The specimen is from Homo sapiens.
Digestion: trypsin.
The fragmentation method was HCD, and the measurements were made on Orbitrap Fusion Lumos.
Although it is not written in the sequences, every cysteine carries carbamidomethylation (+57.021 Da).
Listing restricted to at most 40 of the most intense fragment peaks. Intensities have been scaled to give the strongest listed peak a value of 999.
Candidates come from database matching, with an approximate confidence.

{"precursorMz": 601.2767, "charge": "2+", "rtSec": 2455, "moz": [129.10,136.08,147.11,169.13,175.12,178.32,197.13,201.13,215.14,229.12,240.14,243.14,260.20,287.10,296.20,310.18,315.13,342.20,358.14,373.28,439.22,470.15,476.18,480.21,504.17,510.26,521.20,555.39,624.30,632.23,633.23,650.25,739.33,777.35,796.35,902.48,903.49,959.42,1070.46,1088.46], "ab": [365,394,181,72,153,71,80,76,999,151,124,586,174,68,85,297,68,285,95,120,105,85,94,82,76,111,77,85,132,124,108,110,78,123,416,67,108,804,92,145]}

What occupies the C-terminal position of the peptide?
It is tyrosine (Y).

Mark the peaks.
a2 215.14
y8 959.42
b2 243.14
y7 796.35
Y immonium 136.08
y2 310.18
y9 1088.46
y5 624.30
y4 510.26
y3 439.22
internal GDNA 358.14
y9-H2O 1070.46
y8^2+ 480.21
y6 739.33
internal NAE 315.13
internal GDN 287.10

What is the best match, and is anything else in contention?
LEYGDNAEKY (prob. 99%)